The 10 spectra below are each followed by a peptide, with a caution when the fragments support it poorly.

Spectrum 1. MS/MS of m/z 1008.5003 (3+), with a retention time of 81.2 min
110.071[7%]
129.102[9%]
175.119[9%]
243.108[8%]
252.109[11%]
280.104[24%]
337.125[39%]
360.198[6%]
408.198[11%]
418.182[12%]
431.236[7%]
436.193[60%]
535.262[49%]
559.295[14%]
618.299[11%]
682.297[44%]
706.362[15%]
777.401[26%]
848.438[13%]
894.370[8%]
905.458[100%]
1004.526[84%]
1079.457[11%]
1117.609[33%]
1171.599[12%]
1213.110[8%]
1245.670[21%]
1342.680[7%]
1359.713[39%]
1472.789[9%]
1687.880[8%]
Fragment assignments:
m/z 110.071: imm. H
m/z 175.119: y1
m/z 243.108: internal-NQ
m/z 360.198: y3
m/z 431.236: y4
m/z 559.295: y6
m/z 682.297: b6
m/z 706.362: y7
m/z 777.401: y8
m/z 848.438: y9
m/z 894.370: b8
m/z 905.458: y10
m/z 1004.526: y11
m/z 1079.457: b10
m/z 1117.609: y12
m/z 1171.599: y23++
m/z 1245.670: y13
m/z 1342.680: y14-NH3
m/z 1359.713: y14
m/z 1472.789: y15
m/z 1687.880: y17
Suggested sequence: [Carbamyl]-N[Deamidated]HGVVMPDANKENTLNQLVGAAFGAAGQR
Estimated probability: 98%

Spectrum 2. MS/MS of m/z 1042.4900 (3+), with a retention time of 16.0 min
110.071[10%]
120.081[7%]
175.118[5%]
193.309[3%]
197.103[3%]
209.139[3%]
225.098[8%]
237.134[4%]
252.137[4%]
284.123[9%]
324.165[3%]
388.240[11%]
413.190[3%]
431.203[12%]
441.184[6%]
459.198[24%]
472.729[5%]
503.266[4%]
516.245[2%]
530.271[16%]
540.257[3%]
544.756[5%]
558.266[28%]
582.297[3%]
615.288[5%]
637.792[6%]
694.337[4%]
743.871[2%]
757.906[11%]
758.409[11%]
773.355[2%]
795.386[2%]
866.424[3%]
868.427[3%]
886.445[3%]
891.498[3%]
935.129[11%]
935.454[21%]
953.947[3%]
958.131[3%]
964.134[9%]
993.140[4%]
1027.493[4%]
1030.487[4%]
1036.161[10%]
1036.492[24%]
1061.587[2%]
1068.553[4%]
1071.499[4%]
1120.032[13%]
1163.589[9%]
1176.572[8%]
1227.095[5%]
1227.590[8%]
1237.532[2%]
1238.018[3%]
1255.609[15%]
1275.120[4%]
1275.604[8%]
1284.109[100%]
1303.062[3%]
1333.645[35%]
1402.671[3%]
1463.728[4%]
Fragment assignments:
m/z 110.071: imm. H
m/z 120.081: imm. F
m/z 175.118: y1
m/z 197.103: internal-SH-CO
m/z 209.139: internal-HV-CO
m/z 225.098: internal-SH
m/z 237.134: internal-HV
m/z 252.137: y4++
m/z 324.165: internal-SHV
m/z 388.240: y3
m/z 431.203: a4
m/z 441.184: b4-H2O
m/z 459.198: b4
m/z 472.729: y9++
m/z 503.266: y4
m/z 516.245: y10++
m/z 530.271: a5
m/z 540.257: b5-H2O
m/z 544.756: y11++
m/z 558.266: b5
m/z 615.288: b6
m/z 637.792: y12++
m/z 694.337: y13++
m/z 743.871: y14++
m/z 773.355: b8
m/z 868.427: b9-H2O
m/z 886.445: b9
m/z 953.947: y17++
m/z 964.134: y27+++
m/z 993.140: y28+++
m/z 1027.493: y18++
m/z 1036.161: precursor-H2O+++
m/z 1036.492: precursor-NH3+++
m/z 1120.032: y20++
m/z 1176.572: y21++
m/z 1227.095: y22++
m/z 1227.590: y22++ 13C
m/z 1255.609: y23++
m/z 1275.604: y24-NH3++
m/z 1284.109: y24++
m/z 1333.645: y25++
Suggested sequence: FSSHVGGTLGQFYQEVLWGSPAASDDGRR picked at isotope +1
Estimated probability: 90%

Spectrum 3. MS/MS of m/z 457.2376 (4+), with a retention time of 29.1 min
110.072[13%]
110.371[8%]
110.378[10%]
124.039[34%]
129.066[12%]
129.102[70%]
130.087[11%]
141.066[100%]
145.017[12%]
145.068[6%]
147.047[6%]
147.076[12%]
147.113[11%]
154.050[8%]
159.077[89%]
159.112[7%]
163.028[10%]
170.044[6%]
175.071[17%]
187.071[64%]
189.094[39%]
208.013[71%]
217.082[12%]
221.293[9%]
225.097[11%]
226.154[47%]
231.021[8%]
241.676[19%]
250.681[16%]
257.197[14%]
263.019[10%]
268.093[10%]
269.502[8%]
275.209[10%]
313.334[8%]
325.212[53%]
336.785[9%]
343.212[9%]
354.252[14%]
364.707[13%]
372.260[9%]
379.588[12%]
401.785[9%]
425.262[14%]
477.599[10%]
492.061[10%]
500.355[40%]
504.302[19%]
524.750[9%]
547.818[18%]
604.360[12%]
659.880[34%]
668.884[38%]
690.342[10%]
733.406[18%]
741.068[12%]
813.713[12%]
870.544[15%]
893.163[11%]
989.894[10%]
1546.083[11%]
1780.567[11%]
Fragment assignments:
m/z 110.072: imm. H
m/z 129.102: y1-H2O
m/z 130.087: y1-NH3
m/z 147.113: y1
m/z 159.077: a2
m/z 187.071: b2
m/z 250.681: y4++
m/z 257.197: y2-H2O
m/z 275.209: y2
m/z 354.252: internal-PKK
m/z 500.355: y4
m/z 504.302: y9++
m/z 547.818: y10++
m/z 604.360: y11++
m/z 659.880: y12-H2O++
m/z 668.884: y12++
m/z 733.406: y13++
m/z 870.544: y8
Suggested sequence: GESSEELSHGLAEPKKK
Estimated probability: 99%

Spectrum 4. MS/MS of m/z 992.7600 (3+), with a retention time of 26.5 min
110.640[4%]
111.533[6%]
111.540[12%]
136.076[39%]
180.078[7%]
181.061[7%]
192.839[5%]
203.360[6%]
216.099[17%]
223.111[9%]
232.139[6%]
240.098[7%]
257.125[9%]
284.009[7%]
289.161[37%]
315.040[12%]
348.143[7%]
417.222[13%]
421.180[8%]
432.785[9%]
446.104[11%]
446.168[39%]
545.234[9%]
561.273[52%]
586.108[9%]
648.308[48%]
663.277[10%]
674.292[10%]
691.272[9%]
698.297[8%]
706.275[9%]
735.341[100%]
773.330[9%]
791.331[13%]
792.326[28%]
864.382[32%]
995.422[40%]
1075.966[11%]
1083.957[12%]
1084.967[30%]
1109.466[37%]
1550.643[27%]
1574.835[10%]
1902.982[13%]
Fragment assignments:
m/z 136.076: imm. Y
m/z 216.099: b2
m/z 232.139: y2
m/z 257.125: internal-QQ
m/z 289.161: y3
m/z 417.222: y4
m/z 561.273: y6
m/z 648.308: y7
m/z 663.277: b6-H2O
m/z 674.292: y13-H2O++
m/z 735.341: y8
m/z 791.331: b7-H2O
m/z 792.326: b7-NH3
m/z 864.382: y9
m/z 995.422: y10
m/z 1083.957: y20++
m/z 1109.466: y11
m/z 1550.643: y15
Suggested sequence: QSSYSQQPYNNQGQQQNMESSGSQGGR picked at isotope +1
Estimated probability: 90%

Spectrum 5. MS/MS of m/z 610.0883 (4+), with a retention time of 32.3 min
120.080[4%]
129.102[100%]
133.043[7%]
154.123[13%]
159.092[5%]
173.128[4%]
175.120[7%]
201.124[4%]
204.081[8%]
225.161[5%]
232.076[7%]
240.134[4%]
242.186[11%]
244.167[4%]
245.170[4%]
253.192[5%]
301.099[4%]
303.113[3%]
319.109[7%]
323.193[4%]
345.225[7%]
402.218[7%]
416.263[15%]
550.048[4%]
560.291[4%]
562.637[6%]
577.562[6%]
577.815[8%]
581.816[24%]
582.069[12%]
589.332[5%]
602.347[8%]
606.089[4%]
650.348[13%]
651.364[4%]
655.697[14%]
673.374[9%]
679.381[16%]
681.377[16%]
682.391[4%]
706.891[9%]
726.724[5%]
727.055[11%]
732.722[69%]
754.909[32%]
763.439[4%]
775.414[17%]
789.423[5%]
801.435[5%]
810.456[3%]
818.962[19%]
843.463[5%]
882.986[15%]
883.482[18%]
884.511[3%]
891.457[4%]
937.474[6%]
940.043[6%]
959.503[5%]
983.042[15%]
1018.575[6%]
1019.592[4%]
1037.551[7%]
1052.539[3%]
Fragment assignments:
m/z 120.080: imm. F
m/z 133.043: imm. C(cam)
m/z 159.092: imm. W
m/z 173.128: internal-SL-CO
m/z 175.120: y1
m/z 201.124: internal-SL
m/z 204.081: internal-C[Carbamidomethyl]A-CO
m/z 225.161: b2-NH3
m/z 232.076: internal-C[Carbamidomethyl]A
m/z 242.186: b2
m/z 301.099: internal-C[Carbamidomethyl]AS-H2O
m/z 319.109: internal-C[Carbamidomethyl]AS
m/z 345.225: y3
m/z 402.218: b3
m/z 416.263: y4
m/z 560.291: b5
m/z 581.816: y20++++
m/z 582.069: y20++++ 13C
m/z 602.347: y5
m/z 655.697: y17+++
m/z 673.374: b6
m/z 679.381: y18+++
m/z 681.377: y12++
m/z 732.722: y19+++
m/z 754.909: y13++
m/z 775.414: y20+++
m/z 801.435: b7
m/z 810.456: y14-NH3++
m/z 818.962: y14++
m/z 882.986: b15++
m/z 883.482: b15++ 13C
m/z 983.042: y17++
m/z 1018.575: y18++
m/z 1019.592: y9
Suggested sequence: LKC[Carbamidomethyl]ASLQKFGERAFKAWAVAR
Estimated probability: 99%

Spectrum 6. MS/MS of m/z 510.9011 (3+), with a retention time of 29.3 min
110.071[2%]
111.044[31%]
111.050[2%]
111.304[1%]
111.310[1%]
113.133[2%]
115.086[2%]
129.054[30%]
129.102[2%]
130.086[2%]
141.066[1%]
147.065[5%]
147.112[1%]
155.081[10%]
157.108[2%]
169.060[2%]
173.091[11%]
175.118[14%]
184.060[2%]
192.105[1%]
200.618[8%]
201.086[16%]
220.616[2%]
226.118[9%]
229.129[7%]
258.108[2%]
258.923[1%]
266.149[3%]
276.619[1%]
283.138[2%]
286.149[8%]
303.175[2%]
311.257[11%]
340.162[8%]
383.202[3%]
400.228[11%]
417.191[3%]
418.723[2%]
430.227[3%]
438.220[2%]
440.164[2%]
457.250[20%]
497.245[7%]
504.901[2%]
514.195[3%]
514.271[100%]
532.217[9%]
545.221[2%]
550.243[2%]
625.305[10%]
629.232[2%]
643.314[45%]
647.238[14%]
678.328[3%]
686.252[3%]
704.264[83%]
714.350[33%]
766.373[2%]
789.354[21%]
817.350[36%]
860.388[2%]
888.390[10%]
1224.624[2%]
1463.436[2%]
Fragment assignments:
m/z 155.081: internal-GP
m/z 157.108: y1-H2O
m/z 173.091: internal-AE-CO
m/z 175.118: y1
m/z 192.105: y3-NH3++
m/z 200.618: y3++
m/z 201.086: internal-AE
m/z 220.616: y4-NH3++
m/z 226.118: internal-PQ
m/z 229.129: y4++
m/z 258.108: internal-AEG
m/z 283.138: internal-GPQ
m/z 286.149: b2
m/z 303.175: y2
m/z 340.162: internal-GGPQ
m/z 383.202: y3-NH3
m/z 400.228: y3
m/z 417.191: b3
m/z 457.250: y4
m/z 497.245: y5-NH3
m/z 504.901: precursor-H2O+++
m/z 514.271: y5
m/z 532.217: b4
m/z 625.305: y6-H2O
m/z 629.232: b5-H2O
m/z 643.314: y6
m/z 647.238: b5
m/z 686.252: b6-H2O
m/z 704.264: b6
m/z 714.350: y7
m/z 789.354: a7
m/z 817.350: b7
m/z 860.388: a8
m/z 888.390: b8
Suggested sequence: REMDDGLAEGGPQR
Estimated probability: 99%

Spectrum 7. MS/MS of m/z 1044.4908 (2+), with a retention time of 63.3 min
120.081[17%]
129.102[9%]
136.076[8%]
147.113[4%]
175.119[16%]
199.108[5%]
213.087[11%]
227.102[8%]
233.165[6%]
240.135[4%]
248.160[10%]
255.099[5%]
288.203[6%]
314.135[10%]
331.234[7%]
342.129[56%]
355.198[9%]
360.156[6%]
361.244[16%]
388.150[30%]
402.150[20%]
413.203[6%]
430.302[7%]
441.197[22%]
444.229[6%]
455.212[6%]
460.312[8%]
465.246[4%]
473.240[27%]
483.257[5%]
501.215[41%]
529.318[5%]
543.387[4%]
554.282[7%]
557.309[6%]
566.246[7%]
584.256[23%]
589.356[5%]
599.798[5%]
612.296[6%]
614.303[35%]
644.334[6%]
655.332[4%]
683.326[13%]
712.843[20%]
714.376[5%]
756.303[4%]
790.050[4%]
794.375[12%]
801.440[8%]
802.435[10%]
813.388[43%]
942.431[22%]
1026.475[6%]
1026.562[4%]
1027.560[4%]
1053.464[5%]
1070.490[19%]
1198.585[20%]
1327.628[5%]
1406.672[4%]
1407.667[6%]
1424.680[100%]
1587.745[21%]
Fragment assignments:
m/z 120.081: imm. F
m/z 136.076: imm. Y
m/z 175.119: y1
m/z 199.108: internal-PE-CO
m/z 213.087: a2
m/z 227.102: internal-PE
m/z 355.198: internal-PEK
m/z 360.156: a3
m/z 388.150: b3
m/z 483.257: internal-PEKQ
m/z 599.798: y10++
m/z 612.296: internal-PEKQE
m/z 712.843: y12++
m/z 794.375: y13++
m/z 813.388: y7
m/z 942.431: y8
m/z 1053.464: y9-NH3
m/z 1070.490: y9
m/z 1198.585: y10
m/z 1327.628: y11
m/z 1406.672: y12-H2O
m/z 1407.667: y12-H2O 13C
m/z 1424.680: y12
m/z 1587.745: y13
Suggested sequence: [Gln->pyro-Glu]-QEFIYPEKQEPYSAGYR
Estimated probability: 99%

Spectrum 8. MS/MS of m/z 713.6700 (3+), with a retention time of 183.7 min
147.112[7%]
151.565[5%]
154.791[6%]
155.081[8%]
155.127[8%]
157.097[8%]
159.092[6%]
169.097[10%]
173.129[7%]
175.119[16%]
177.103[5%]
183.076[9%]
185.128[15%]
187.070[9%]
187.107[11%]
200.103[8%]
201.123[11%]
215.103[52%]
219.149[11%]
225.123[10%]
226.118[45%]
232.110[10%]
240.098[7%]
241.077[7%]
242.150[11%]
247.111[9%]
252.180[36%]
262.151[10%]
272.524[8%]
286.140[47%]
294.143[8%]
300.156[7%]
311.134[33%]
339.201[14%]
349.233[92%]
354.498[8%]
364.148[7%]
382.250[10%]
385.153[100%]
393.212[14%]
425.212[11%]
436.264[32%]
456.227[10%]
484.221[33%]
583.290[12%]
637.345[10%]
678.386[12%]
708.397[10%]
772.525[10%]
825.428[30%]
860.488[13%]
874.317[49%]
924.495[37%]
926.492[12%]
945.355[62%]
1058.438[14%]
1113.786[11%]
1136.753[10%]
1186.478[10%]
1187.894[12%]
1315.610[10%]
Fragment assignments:
m/z 175.119: y1
m/z 187.107: a2
m/z 215.103: b2
m/z 262.151: y2
m/z 286.140: b3
m/z 300.156: internal-DAL
m/z 339.201: internal-PQL
m/z 425.212: y3
m/z 874.317: y6
m/z 945.355: y7
m/z 1058.438: y8
Suggested sequence: VDALSPQLQQLAC[Carbamidomethyl]EC[Carbamidomethyl]YSR picked at isotope +1
Estimated probability: 65%
Not ruled out: VDALSPQ[Deamidated]LQQLAC[Carbamidomethyl]EC[Carbamidomethyl]YSR (20%); none of these (15%)
The extra dalton could be deamidation or an isotope peak.

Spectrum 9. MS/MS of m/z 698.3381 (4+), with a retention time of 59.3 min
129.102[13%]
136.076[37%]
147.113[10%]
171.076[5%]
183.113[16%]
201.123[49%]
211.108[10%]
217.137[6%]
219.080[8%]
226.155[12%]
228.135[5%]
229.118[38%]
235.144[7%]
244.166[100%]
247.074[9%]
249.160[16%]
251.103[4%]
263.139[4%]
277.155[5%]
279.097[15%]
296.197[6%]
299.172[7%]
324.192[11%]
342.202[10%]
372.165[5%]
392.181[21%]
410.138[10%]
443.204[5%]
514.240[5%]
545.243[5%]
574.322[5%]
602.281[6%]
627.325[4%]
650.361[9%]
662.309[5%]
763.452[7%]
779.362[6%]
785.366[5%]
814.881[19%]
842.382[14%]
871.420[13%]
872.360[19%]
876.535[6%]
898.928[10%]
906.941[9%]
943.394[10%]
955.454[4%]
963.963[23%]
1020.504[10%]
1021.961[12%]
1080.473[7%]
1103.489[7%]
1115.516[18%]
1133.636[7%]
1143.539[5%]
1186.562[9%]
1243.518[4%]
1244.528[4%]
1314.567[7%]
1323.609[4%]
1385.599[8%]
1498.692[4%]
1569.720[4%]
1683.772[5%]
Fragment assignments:
m/z 129.102: y1-H2O
m/z 136.076: imm. Y
m/z 147.113: y1
m/z 201.123: a2
m/z 211.108: b2-H2O
m/z 219.080: internal-DM-CO
m/z 226.155: y2-H2O
m/z 228.135: internal-LN
m/z 229.118: b2
m/z 244.166: y2
m/z 247.074: internal-DM
m/z 249.160: internal-IY-CO
m/z 251.103: internal-YD-CO
m/z 277.155: internal-IY
m/z 279.097: internal-YD
m/z 299.172: internal-LNA
m/z 324.192: b3-H2O
m/z 342.202: b3
m/z 372.165: internal-AYH
m/z 392.181: internal-IYD
m/z 410.138: internal-YDM
m/z 443.204: internal-AAYH
m/z 574.322: y5
m/z 602.281: b5-H2O
m/z 662.309: y12++
m/z 779.362: y14++
m/z 814.881: y15++
m/z 871.420: y16++
m/z 906.941: y17++
m/z 955.454: y18-NH3++
m/z 963.963: y18++
m/z 1020.504: y19++
m/z 1115.516: y10
m/z 1143.539: y21++
m/z 1186.562: y11
m/z 1323.609: y12
Suggested sequence: EVIYDMLNALAAYHAPEEADKSDPK
Estimated probability: 99%

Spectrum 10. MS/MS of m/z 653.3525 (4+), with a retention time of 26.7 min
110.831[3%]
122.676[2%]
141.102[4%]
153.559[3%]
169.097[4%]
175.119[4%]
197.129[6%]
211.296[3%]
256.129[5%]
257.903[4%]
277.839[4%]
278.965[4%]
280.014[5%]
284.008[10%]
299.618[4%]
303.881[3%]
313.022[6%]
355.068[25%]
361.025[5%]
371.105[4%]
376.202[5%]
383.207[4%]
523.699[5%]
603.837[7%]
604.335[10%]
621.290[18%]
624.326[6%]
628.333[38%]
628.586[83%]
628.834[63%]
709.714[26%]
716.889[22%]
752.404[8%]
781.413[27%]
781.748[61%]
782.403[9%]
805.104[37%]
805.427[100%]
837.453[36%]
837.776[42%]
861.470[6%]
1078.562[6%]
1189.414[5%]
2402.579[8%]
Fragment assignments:
m/z 175.119: y1
m/z 197.129: b2
m/z 256.129: internal-PAS
m/z 383.207: y3-NH3
m/z 603.837: y10++
m/z 604.335: y10++ 13C
m/z 628.333: y22++++
m/z 628.586: y22++++ 13C
m/z 628.834: b12-H2O++
m/z 709.714: y18+++
m/z 716.889: y12++
m/z 752.404: y19+++
m/z 781.413: y20+++
m/z 781.748: y20+++ 13C
m/z 805.104: y21+++
m/z 837.453: y22+++
m/z 861.470: y7-NH3
Suggested sequence: VPASQPRPESKPESQIPPQRPQR picked at isotope +1
Estimated probability: 90%

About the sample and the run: Sample: Homo sapiens. The sample was digested using trypsin. Fragmentation: HCD.